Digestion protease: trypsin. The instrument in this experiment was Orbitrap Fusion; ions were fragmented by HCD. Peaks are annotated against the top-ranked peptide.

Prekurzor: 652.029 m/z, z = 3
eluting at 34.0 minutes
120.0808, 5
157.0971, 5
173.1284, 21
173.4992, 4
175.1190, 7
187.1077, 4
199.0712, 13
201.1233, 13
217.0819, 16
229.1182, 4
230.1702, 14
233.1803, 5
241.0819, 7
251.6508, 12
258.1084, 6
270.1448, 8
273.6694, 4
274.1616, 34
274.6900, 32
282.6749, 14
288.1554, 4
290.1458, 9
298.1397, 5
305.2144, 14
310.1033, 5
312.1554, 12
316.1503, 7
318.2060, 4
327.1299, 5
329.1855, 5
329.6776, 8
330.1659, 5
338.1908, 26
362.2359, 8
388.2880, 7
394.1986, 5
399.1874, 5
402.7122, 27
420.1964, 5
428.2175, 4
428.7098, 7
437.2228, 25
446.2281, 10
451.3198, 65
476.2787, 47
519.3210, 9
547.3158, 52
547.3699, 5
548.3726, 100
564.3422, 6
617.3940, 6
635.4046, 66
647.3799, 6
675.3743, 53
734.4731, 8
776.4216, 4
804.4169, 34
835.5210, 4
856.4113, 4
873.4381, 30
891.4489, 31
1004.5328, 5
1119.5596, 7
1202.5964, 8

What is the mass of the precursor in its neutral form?
Using (m/z − 1.00728) × 3, the mass is 1953.065 Da.

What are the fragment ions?
internal SL-CO 173.1284, internal VS 187.1077, internal ES-H2O 199.0712, internal SL 201.1233, internal ES 217.0819, internal LD 229.1182, internal QE 258.1084, internal TVS-H2O 270.1448, y2++ 274.6900, internal TVS 288.1554, internal SLD-H2O 298.1397, whole tag 305.2144, internal ESL-H2O 312.1554, internal SLD 316.1503, y3++ 318.2060, internal ESL 330.1659, b1 362.2359, y1 451.3198, b2 476.2787, a3 519.3210, b3 547.3158, y2 548.3726, y3-H2O 617.3940, y3 635.4046, a4 647.3799, b4 675.3743, y4 734.4731, a5 776.4216, b5 804.4169, y5 835.5210, b6-H2O 873.4381, b6 891.4489, b7 1004.5328, b8 1119.5596, b9-H2O 1202.5964

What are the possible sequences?
#1 (+304.21)-GNAQESLDTVSPK(+304.21): confident

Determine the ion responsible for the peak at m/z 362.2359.
Ion: b1. m/z: 362.2359. Corresponds to the first residue (G), charge 1+.

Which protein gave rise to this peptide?
Microtubule-associated protein 2 (Map2, P15146), residues 600 to 612.

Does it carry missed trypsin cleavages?
No.

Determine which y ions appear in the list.
y1, y2, y3, y4 and y5.